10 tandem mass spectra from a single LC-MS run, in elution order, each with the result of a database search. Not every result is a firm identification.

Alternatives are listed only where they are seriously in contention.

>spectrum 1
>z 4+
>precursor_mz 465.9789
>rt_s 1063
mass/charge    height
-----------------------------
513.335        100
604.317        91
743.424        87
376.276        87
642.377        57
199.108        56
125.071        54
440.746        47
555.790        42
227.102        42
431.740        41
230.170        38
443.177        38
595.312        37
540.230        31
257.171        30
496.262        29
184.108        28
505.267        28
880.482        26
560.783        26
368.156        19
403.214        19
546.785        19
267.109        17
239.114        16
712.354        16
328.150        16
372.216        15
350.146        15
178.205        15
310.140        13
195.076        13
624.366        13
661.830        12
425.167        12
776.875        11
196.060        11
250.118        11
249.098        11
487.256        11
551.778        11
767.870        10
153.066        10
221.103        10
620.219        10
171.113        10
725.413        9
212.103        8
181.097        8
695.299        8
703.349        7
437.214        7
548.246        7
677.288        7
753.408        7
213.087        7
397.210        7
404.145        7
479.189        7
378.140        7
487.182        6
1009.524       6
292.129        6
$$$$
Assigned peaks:
- int(PT-CO), 171.113
- int(PT-H2O), 181.097
- a2+, 184.108
- b2-NH3+, 195.076
- int(PT), 199.108
- b2+, 212.103
- int(DP), 213.087
- int(HT-H2O), 221.103
- int(PE), 227.102
- cleaved tag, 230.170
- int(HT), 239.114
- int(EH-H2O), 249.098
- y2++, 257.171
- int(EH), 267.109
- b3-NH3+, 292.129
- int(PET-H2O), 310.140
- int(PET), 328.150
- int(TEH-H2O), 350.146
- int(TEH), 368.156
- y4++, 372.216
- y1+, 376.276
- y8+++, 403.214
- y5-H2O++, 431.740
- y5++, 440.746
- int(PETD), 443.177
- y6-H2O++, 496.262
- y6++, 505.267
- y2+, 513.335
- int(PPETD), 540.230
- y7-H2O++, 546.785
- y7++, 555.790
- y8-H2O++, 595.312
- y8++, 604.317
- y3-H2O+, 624.366
- y3+, 642.377
- y9++, 661.830
- int(PTEHTE), 695.299
- y10-H2O++, 703.349
- y10++, 712.354
- y4-H2O+, 725.413
- y4+, 743.424
- y11-H2O++, 767.870
- y11++, 776.875
- y5+, 880.482
- y6+, 1009.524
Sequence: NPPETDPTEHTEHK(+229.16)
How sure: 99%
Precursor mass error: +0.7 ppm
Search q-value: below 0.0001

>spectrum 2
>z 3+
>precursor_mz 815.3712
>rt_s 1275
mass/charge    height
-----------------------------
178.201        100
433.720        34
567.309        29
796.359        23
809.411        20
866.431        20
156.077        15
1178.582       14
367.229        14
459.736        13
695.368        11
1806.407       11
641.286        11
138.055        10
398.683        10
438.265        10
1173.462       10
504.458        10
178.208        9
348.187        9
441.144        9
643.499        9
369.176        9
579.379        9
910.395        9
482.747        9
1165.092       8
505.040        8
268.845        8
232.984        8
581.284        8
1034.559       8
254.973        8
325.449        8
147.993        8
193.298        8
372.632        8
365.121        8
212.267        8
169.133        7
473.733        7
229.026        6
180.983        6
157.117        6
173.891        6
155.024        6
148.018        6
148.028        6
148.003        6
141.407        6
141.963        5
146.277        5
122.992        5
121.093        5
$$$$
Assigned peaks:
- y1+, 156.077
- b4++, 348.187
- b1+, 367.229
- int(GPVD), 369.176
- y8++, 398.683
- b6++, 433.720
- b2+, 438.265
- b7-NH3++, 473.733
- b3+, 567.309
- b4+, 695.368
- y8+, 796.359
- b5+, 809.411
- b6+, 866.431
- y9+, 910.395
Sequence: (+229.16)-HAEQNGPVDGQGDNPGSQAAEH
How sure: 90%
Precursor mass error: -1.4 ppm
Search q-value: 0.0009

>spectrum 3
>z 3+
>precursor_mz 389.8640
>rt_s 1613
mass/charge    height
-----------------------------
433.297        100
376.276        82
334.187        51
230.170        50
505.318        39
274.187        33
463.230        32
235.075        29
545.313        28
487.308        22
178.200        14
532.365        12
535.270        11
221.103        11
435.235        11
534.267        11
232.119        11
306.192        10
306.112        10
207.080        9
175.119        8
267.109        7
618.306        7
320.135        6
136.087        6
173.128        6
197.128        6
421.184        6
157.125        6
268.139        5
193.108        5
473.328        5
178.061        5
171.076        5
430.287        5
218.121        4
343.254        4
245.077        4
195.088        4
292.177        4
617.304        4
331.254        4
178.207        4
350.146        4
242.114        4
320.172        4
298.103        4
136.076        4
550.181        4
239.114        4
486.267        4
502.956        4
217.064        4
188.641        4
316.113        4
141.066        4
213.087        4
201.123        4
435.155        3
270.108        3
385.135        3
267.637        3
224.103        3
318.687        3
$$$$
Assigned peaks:
- b2-CH4SO+, 171.076
- y1++, 188.641
- a2+, 207.080
- b2-H2O+, 217.064
- cleaved tag, 230.170
- b2+, 235.075
- b3-CH4SO+, 242.114
- int(AED-H2O), 298.103
- b3+, 306.112
- int(AED), 316.113
- y1+, 376.276
- b4+, 435.155
- y2-H2O+, 487.308
- y2+, 505.318
- b5+, 550.181
Sequence: M(+15.99)SAEDIEK(+229.16)
How sure: 99%
Precursor mass error: +0.8 ppm
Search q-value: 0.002

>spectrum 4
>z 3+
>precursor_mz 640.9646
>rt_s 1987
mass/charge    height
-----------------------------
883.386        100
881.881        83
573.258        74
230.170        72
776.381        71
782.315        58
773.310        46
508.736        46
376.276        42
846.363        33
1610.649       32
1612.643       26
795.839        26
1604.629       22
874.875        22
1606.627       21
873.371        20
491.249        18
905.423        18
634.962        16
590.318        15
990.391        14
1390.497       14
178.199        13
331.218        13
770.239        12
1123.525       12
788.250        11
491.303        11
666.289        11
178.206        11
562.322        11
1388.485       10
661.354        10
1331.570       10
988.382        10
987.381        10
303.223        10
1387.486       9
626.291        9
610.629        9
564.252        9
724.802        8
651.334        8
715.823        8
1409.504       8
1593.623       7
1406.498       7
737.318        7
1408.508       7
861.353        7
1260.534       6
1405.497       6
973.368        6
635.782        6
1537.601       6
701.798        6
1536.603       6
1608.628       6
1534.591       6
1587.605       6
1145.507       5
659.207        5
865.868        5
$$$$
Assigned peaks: nothing assigned
Sequence: unknown

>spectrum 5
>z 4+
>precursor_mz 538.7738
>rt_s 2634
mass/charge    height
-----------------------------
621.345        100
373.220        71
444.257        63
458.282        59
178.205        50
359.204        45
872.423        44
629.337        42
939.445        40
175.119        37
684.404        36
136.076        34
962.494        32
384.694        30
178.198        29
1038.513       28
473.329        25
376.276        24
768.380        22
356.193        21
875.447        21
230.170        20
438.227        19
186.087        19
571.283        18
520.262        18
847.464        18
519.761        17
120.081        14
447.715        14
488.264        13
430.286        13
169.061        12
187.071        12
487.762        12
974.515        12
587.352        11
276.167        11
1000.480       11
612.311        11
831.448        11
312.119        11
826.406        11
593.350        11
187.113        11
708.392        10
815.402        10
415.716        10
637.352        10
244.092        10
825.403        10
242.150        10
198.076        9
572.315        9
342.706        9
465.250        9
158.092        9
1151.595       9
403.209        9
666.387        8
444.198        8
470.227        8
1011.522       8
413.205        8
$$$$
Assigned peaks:
- Imm-Y, 136.076
- y1-NH3+, 158.092
- int(GE-H2O), 169.061
- y1+, 175.119
- int(QG), 186.087
- int(GE), 187.071
- y3++, 187.113
- cleaved tag, 230.170
- int(IQ), 242.150
- int(GGE), 244.092
- y2+, 276.167
- y3-NH3+, 356.193
- y3+, 373.220
- a2+, 430.286
- y4+, 444.257
- b2+, 458.282
- y5+, 572.315
- a3+, 593.350
- y6-NH3+, 612.311
- b3+, 621.345
- y6+, 629.337
- b4+, 768.380
- y8+, 815.402
- b5+, 825.403
- b5+ isotope, 826.406
- y9+, 872.423
- b6-CH4SO+, 875.447
- b6+, 939.445
- b7-CH4SO+, 974.515
- y10+, 1000.480
- b7+, 1038.513
- b8+, 1151.595
Sequence: (+229.16)-EVYM(+15.99)GNVIQGGEGQAPTR with an M+1 precursor
How sure: 99%
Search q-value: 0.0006

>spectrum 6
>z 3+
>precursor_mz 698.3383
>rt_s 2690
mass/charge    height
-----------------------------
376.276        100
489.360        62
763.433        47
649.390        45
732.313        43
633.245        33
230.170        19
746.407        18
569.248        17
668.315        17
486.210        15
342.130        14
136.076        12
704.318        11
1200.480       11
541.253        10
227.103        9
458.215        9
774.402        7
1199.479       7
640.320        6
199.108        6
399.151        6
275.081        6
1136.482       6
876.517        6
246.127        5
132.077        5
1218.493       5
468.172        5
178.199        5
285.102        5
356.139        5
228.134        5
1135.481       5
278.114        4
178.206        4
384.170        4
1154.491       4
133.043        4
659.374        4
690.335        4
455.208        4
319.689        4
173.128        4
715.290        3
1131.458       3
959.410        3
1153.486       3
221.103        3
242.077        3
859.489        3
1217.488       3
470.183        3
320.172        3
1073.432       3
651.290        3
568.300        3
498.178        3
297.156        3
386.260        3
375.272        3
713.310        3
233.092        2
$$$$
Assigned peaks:
- Imm-C(cam), 133.043
- Imm-Y, 136.076
- int(PE-CO), 199.108
- int(PE), 227.103
- int(LN), 228.134
- cleaved tag, 230.170
- int(NC(+57.02)), 275.081
- b2+, 278.114
- int(HM(+15.99)), 285.102
- int(PED), 342.130
- int(AHM(+15.99)), 356.139
- y1+, 376.276
- int(HM(+15.99)V), 384.170
- int(PEDG), 399.151
- int(AHM(+15.99)V), 455.208
- a4+, 458.215
- int(NAHM(+15.99)), 470.183
- b4+, 486.210
- y2+, 489.360
- y8++, 568.300
- b5-CH4SO+, 569.248
- b5+, 633.245
- y3+, 649.390
- b6-CH4SO+, 668.315
- a6+, 704.318
- b6-NH3+, 715.290
- b6+, 732.313
- y4-NH3+, 746.407
- y4+, 763.433
- y5-NH3+, 859.489
- y5+, 876.517
- b9+, 1073.432
- b11-CH4SO+, 1153.486
- b11-CH4SO+ isotope, 1154.491
- b11-H2O+, 1199.479
- b11+, 1217.488
Sequence: YNAHM(+15.99)VPEDGSLNC(+57.02)LK(+229.16)
How sure: 99%
Precursor mass error: +0.5 ppm
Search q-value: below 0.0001

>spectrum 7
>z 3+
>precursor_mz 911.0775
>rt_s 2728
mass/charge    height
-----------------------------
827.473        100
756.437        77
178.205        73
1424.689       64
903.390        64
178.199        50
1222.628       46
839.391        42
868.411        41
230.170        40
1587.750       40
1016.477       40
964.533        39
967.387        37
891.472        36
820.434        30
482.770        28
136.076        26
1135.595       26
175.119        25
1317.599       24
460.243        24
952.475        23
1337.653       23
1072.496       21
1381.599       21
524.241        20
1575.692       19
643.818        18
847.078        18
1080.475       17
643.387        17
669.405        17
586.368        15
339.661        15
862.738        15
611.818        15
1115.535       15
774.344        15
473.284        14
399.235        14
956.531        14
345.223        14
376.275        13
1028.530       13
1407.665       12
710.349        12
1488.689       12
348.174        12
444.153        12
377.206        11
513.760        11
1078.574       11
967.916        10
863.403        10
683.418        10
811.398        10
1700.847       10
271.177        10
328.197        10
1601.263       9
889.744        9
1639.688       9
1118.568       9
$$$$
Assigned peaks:
- Imm-Y, 136.076
- y1+, 175.119
- cleaved tag, 230.170
- y2-NH3+, 271.177
- y3-NH3+, 328.197
- y3+, 345.223
- y4+, 473.284
- b2+, 524.241
- y5+, 586.368
- y12-CH4SO++, 611.818
- y12++, 643.818
- y6-CH4SO+, 669.405
- y7-CH4SO+, 756.437
- y7+, 820.434
- y8-CH4SO+, 827.473
- prec-CH4SO+++, 889.744
- y8+, 891.472
- y9-CH4SO+, 964.533
- b6+, 967.387
- y9+, 1028.530
- y10-CH4SO+, 1078.574
- b7+, 1080.475
- y11-CH4SO+, 1135.595
- y12-CH4SO+, 1222.628
- y13-CH4SO+, 1337.653
- y14-CH4SO+, 1424.689
- y14+, 1488.689
- y15-CH4SO+, 1587.750
Sequence: (+229.16)-M(+31.99)MPGC(+57.02)EIYSDSGNHASM(+15.99)IQGIR
How sure: 60%
Other possibilities: (+229.16)-MM(+31.99)PGC(+57.02)EIYSDSGNHASM(+15.99)IQGIR (25%)
Too few site-determining ions to place the modification firmly.

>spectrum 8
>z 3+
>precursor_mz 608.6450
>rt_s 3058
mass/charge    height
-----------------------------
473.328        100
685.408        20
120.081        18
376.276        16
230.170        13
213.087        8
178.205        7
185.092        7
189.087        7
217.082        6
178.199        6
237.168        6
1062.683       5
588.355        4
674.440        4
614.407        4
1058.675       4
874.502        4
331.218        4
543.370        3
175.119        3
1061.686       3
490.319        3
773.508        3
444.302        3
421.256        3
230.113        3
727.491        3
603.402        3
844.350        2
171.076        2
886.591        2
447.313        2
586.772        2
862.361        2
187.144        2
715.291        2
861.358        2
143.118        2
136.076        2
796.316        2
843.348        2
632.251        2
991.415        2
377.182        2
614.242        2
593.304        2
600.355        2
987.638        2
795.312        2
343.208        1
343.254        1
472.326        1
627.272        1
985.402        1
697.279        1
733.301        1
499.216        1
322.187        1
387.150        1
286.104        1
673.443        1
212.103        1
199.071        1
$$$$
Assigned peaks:
- Imm-F, 120.081
- int(PD-CO), 185.092
- a2+, 189.087
- b2-H2O+, 199.071
- int(TQ-H2O), 212.103
- int(PD), 213.087
- b2+, 217.082
- int(TQ), 230.113
- cleaved tag, 230.170
- y2++, 237.168
- b3-H2O+, 286.104
- y4++, 343.208
- y1+, 376.276
- int(TQF), 377.182
- b4-H2O+, 387.150
- y2+, 473.328
- y3+, 588.355
- b7-H2O+, 632.251
- y4+, 685.408
- b8-H2O+, 733.301
- b9-H2O+, 861.358
- b9-H2O+ isotope, 862.361
Sequence: SESTSGTTQFIPDPK(+229.16)
How sure: 85%
Precursor mass error: -1.1 ppm
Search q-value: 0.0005

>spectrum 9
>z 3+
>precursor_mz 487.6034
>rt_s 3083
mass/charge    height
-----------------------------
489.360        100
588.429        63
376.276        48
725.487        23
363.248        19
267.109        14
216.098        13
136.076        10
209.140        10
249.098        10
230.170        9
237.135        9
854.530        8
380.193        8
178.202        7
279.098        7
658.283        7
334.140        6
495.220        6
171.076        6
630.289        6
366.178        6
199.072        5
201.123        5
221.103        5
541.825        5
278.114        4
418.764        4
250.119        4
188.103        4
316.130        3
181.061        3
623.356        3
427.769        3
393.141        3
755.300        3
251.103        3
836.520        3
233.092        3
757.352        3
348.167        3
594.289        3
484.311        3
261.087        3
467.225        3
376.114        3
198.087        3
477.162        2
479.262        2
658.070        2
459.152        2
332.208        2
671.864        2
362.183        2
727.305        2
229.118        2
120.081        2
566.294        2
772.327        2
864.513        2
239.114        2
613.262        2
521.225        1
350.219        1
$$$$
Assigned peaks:
- Imm-Y, 136.076
- a2+, 188.103
- b2-H2O+, 198.087
- b2-NH3+, 199.072
- int(DI-CO), 201.123
- int(HV-CO), 209.140
- b2+, 216.098
- int(DI), 229.118
- cleaved tag, 230.170
- int(HV), 237.135
- int(EH-CO), 239.114
- int(EH-H2O), 249.098
- int(NY-CO), 250.119
- int(YD-CO), 251.103
- int(EH), 267.109
- int(NY), 278.114
- int(YD), 279.098
- int(EHV-H2O), 348.167
- int(HVI), 350.219
- int(IEH-H2O), 362.183
- y4++, 363.248
- int(EHV), 366.178
- y1+, 376.276
- int(IEH), 380.193
- int(NYD), 393.141
- y5-H2O++, 418.764
- y5++, 427.769
- b4-NH3+, 477.162
- int(IEHV), 479.262
- y6++, 484.311
- y2+, 489.360
- int(DIEH), 495.220
- int(YDIE), 521.225
- y7++, 541.825
- y3+, 588.429
- y8++, 623.356
- y9-NH3++, 671.864
- y4+, 725.487
- y5-H2O+, 836.520
- y5+, 854.530
Sequence: TNYDIEHVIK(+229.16)
How sure: 99%
Precursor mass error: +0.7 ppm
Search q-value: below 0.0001

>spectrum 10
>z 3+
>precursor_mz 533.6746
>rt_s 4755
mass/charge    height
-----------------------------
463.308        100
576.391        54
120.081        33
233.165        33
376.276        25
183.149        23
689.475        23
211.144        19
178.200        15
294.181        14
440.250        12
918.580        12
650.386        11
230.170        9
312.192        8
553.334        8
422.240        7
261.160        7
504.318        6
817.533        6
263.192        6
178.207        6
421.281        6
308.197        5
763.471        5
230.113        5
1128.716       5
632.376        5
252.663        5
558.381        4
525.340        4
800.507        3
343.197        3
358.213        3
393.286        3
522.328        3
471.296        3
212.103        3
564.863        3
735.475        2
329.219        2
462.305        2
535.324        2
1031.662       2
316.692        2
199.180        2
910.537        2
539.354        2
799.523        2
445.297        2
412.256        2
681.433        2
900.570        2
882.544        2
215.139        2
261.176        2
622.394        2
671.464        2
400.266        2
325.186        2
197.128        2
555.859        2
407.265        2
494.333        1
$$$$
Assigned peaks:
- Imm-F, 120.081
- int(LP-CO), 183.149
- int(LT-H2O), 197.128
- int(LP), 211.144
- int(TQ-H2O), 212.103
- int(LT), 215.139
- int(TQ), 230.113
- cleaved tag, 230.170
- a2+, 233.165
- b2+, 261.160
- int(PLT-H2O), 294.181
- int(PLP), 308.197
- int(PLT), 312.192
- int(LTQ-H2O), 325.186
- int(LTQ), 343.197
- b3+, 358.213
- y1+, 376.276
- y5-H2O++, 400.266
- int(LPLP), 421.281
- int(PLTQ), 440.250
- y2-H2O+, 445.297
- y2+, 463.308
- b4+, 471.296
- int(PLPLT), 522.328
- int(PLTQL), 553.334
- y8-H2O++, 555.859
- y3-H2O+, 558.381
- y8++, 564.863
- y3+, 576.391
- int(PLPLTQ), 650.386
- y4-H2O+, 671.464
- b6+, 681.433
- y4+, 689.475
- y5-H2O+, 799.523
- y5-NH3+, 800.507
- y5+, 817.533
- a8+, 882.544
- y6-H2O+, 900.570
- b8+, 910.537
- y6+, 918.580
- y7+, 1031.662
- y8+, 1128.716
Sequence: FLPLPLTQLLSK(+229.16)
How sure: 99%
Precursor mass error: +0.6 ppm
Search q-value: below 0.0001

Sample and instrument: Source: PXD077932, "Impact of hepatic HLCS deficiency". The specimen is from Mus musculus. Study of how liver-specific loss of the biotin ligase Hlcs, which removes all biotin-dependent carboxylation, changes the liver proteome. Livers of 24 h fasted Hlcs floxed mice injected with eGFP (control) or iCre virus were pooled in one TMT 10-plex set and fractionated into 24 fractions. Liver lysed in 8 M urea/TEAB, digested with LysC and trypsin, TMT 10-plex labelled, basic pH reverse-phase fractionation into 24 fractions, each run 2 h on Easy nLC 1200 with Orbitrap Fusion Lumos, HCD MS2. Sample details: run type: fraction series; material: liver; genotype: Hlcs floxed; time: 24 h fasted; tmt mix: eGFP-injected control and iCre-injected Hlcs liver knockout; fraction: 23. The protein sample was treated with trypsin for digestion. Data were collected with HCD fragmentation on Orbitrap Fusion Lumos.